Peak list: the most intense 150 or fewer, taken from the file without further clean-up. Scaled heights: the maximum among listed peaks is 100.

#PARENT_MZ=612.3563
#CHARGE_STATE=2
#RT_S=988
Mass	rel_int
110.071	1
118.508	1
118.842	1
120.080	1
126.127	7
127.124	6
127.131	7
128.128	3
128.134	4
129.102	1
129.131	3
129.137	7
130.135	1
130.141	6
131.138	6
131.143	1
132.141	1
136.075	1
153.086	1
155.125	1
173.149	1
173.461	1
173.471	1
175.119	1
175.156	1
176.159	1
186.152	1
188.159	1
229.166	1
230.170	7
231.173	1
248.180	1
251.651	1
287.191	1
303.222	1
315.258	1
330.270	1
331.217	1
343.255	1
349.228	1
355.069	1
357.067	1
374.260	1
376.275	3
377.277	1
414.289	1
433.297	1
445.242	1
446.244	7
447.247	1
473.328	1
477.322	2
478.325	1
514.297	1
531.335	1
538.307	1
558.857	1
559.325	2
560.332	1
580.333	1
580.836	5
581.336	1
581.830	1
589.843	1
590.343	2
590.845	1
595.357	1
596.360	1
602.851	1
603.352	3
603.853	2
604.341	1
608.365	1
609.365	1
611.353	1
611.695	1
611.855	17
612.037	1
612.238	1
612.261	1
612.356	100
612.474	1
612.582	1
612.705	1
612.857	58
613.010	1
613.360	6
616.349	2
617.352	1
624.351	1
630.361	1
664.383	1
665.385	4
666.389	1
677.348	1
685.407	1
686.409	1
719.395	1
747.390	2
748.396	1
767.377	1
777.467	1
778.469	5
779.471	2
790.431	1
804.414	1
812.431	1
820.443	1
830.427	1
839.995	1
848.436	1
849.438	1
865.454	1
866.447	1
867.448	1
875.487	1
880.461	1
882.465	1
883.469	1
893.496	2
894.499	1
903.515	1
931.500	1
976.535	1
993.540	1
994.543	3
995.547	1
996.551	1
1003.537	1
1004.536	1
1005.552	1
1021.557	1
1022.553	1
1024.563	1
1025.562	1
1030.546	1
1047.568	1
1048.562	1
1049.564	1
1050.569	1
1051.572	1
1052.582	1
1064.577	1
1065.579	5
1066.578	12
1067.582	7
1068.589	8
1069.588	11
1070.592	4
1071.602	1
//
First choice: (tmt)-TDLGMTK(tmt)
Confidence: 0.99
Modifications: a TMT 6/10/11-plex tag on the N-terminus and a TMT 6/10/11-plex tag on K7; Mass error: -1.4 ppm; Matched intensity: 54%; Cleavages seen: 6 of 6; Species: Chaetomium thermophilum
Peaks accounted for: 612.36 [p^2], 446.24 [b2], 129.14 [tag reporter], 230.17 [intact tag], 127.13 [tag reporter], 126.13 [tag reporter], 131.14 [tag reporter], 130.14 [tag reporter], 127.12 [tag reporter], 778.47 [y5], 665.39 [y4], 128.13 [tag reporter], 128.13 [tag reporter], 129.13 [tag reporter], 603.35 [p-18^2], 376.28 [y1], 893.50 [y6], 616.35 [b4], 779.47 [y5 iso1], 477.32 [y2], 747.39 [b5], 559.33 [b3], 603.85 [p-18^2 iso1], 331.22 [b1], 848.44 [b6], 447.25 [b2 iso1], 894.50 [y6 iso1], 608.37 [y3], 666.39 [y4 iso1], 303.22 [a1], 719.40 [a5], 748.40 [b5 iso1], 231.17 [intact tag iso1], 130.14 [tag reporter], 849.44 [b6 iso1], 617.35 [b4 iso1], 531.34 [a3], 560.33 [b3 iso1], 830.43 [b6-18], 478.33 [y2 iso1], 131.14 [tag reporter], 132.14 [tag reporter iso1], 820.44 [a6], 875.49 [y6-18], 377.28 [y1 iso1], 609.37 [y3 iso1]

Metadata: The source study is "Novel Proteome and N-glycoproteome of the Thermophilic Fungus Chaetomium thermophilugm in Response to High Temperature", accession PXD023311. The sample originates from Thermochaetoides thermophila. Conditions of this sample: strain: CGMCC 3.17990; material: mycelium; medium: CCM medium; time: 3 days growth; temperature: 30, 50 and 55 °C mixed in one TMT set; fraction: 6. Digestion enzyme: trypsin. Note that the data were acquired on Q Exactive Plus with HCD fragmentation.